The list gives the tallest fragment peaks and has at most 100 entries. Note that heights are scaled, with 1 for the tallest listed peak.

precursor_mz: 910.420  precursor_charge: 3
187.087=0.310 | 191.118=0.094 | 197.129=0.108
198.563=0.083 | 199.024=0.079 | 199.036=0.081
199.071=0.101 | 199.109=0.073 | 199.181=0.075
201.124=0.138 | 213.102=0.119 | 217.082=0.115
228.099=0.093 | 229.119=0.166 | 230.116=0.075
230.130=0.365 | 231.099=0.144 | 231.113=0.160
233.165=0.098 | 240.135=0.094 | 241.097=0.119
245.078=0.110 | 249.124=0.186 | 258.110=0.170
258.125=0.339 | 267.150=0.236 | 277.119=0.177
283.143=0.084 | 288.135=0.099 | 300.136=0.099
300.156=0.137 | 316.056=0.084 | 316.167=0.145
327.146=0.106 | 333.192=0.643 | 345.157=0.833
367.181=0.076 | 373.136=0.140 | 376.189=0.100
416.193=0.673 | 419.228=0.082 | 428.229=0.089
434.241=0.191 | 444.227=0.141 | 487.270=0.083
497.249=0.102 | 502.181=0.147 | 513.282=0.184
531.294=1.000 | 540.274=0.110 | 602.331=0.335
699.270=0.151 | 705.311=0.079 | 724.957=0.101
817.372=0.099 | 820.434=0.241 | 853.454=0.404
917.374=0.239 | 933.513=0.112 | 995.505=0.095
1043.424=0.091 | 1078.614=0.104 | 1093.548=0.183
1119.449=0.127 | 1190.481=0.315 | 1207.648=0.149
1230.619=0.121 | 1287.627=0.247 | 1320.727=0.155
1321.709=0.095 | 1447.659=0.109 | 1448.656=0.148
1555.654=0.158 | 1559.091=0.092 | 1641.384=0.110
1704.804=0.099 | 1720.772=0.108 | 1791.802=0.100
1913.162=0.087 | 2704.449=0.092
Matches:
#1 SAWAVEFFASWC(cam)GHC(cam)IAFAPTWK | 99%
Modified residues: carbamidomethylation on C12 and carbamidomethylation on C15
Theoretical neutral mass: 2728.2355 Da
Matched intensity: 55%
Backbone bonds with an ion: 15 of 22
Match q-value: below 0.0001
Protein match: Sulfhydryl oxidase 1 (QSOX1, O00391)
Residues: 59-81
Organism: Homo sapiens
Observed mass: 2728.238 Da
Peak assignments:
y2: 333.192
y3: 434.241
y4: 531.294
y5: 602.331
y7: 820.434
y8: 933.513
y9: 1093.548
y10: 1230.619
y11: 1287.627
y12: 1447.659
y13 2+: 817.372
y14: 1720.772
y15: 1791.802
b3: 345.157
b4: 416.193
y2-NH3: 316.167
y4-H2O: 513.282
b3-H2O: 327.146
b5-H2O: 497.249
int. PT: 199.109
int. VE-CO: 201.124
int. VE: 229.119
int. AW-CO: 230.130
int. EF-CO: 249.124
int. AW: 258.125
int. EF: 277.119
int. TW: 288.135
int. AVE: 300.156
int. VEF: 376.189
int. AWAV: 428.229
y12 isotope: 1448.656

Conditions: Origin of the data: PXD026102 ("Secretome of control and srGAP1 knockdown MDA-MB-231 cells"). Sample from Homo sapiens. Conditions of this sample: strain: MDA-MB-231; material: conditioned medium (secretome); health: breast cancer; time: 48 h conditioning. The digest was prepared with trypsin. The experiment used Q Exactive HF as its mass spectrometer.